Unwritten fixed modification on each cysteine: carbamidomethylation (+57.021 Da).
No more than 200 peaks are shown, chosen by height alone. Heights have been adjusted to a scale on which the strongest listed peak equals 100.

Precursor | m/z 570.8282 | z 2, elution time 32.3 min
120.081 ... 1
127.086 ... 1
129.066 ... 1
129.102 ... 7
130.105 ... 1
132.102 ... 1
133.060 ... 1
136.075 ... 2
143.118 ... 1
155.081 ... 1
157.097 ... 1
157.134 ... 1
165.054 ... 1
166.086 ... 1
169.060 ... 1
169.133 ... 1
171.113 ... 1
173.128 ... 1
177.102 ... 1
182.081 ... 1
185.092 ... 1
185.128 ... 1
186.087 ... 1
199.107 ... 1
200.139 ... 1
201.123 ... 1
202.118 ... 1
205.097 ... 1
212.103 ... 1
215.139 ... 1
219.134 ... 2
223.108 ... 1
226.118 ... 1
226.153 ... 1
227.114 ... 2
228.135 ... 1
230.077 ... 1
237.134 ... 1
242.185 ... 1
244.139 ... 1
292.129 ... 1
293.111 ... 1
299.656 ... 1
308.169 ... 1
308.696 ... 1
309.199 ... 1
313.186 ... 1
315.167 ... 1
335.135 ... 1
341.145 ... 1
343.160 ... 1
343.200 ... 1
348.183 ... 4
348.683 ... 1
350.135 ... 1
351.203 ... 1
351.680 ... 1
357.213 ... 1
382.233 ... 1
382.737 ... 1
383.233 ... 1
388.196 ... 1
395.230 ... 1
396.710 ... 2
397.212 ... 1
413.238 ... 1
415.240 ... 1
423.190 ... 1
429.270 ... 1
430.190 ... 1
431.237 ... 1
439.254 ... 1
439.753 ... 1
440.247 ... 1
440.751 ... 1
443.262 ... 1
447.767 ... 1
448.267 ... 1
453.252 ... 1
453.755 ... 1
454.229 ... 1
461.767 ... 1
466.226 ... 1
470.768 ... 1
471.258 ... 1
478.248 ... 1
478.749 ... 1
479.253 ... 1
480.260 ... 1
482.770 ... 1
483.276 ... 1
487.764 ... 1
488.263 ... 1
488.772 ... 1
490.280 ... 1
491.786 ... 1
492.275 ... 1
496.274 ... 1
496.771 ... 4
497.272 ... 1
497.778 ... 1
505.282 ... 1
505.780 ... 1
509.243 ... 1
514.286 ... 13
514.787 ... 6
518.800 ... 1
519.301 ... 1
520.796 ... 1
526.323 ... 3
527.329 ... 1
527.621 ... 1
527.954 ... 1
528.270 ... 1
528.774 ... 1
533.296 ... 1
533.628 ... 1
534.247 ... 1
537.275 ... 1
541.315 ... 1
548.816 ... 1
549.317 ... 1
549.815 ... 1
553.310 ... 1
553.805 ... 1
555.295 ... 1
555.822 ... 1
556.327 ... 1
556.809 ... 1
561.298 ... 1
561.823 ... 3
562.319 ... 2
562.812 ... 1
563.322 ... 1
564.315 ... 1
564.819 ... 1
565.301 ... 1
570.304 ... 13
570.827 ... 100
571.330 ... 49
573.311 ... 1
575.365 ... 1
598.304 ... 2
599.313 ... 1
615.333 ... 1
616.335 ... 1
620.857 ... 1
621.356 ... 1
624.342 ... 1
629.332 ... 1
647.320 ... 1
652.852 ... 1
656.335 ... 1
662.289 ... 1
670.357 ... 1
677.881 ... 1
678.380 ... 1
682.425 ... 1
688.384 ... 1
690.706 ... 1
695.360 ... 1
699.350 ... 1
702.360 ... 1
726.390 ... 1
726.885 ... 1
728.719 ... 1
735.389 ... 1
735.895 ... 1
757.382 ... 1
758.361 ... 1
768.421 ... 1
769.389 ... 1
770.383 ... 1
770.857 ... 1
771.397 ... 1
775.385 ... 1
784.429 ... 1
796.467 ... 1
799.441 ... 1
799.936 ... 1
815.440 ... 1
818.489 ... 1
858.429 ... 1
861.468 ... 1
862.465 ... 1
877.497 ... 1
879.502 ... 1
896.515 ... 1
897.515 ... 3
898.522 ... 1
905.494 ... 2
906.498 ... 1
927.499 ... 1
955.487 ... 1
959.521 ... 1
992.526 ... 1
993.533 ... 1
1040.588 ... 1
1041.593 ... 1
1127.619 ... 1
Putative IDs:
1) SRTNRPPLSL, 99%
Mods: none
Calculated monoisotopic mass: 1139.6411 Da
Error: +0.6 ppm
Backbone bonds with an ion: 7 of 9
From protein: Large ribosomal subunit protein eL18 (RPL18, Q07020)
Location: 54-63
Observed mass: 1139.642 Da
Termini: one end was not made by the enzyme
Order taken from the database: S1-R2, P7-L8
Fragment ions: 132.102 [y1], 201.123 [y2-H2O], 219.134 [y2], 227.114 [b2-NH3], 244.139 [b2], 299.656 [b5-NH3²⁺], 308.169 [b5²⁺], 348.183 [b6-NH3²⁺], 348.683 [b6-NH3²⁺ M+1], 395.230 [internal PPLS], 396.710 [b7-NH3²⁺], 397.212 [b7-NH3²⁺ M+1], 429.270 [y4], 453.252 [b8-NH3²⁺], 453.755 [b8-NH3²⁺ M+1], 461.767 [b8²⁺], 496.274 [b9-H2O²⁺], 496.771 [b9-NH3²⁺], 497.272 [b9-NH3²⁺ M+1], 497.778 [b9-NH3²⁺ M+2], 505.282 [b9²⁺], 505.780 [b9²⁺ M+1], 518.800 [y9-NH3²⁺], 519.301 [y9-NH3²⁺ M+1], 526.323 [y5], 527.329 [y5 M+1], 561.823 [precursor-H2O²⁺], 570.827 [precursor²⁺], 571.330 [precursor²⁺ M+1], 598.304 [b5-NH3], 599.313 [b5-NH3 M+1], 615.333 [b5], 616.335 [b5 M+1], 682.425 [y6], 695.360 [b6-NH3], 796.467 [y7], 879.502 [y8-H2O], 897.515 [y8], 898.522 [y8 M+1], 905.494 [b8-NH3], 906.498 [b8-NH3 M+1], 992.526 [b9-NH3], 993.533 [b9-NH3 M+1]

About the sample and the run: Taxonomy: Homo sapiens. Conditions of this sample: strain: HEK 293T; extract: chymotrypsin digest. enzyme=chymotrypsin. Instrument: Q Exactive (fragmentation by HCD).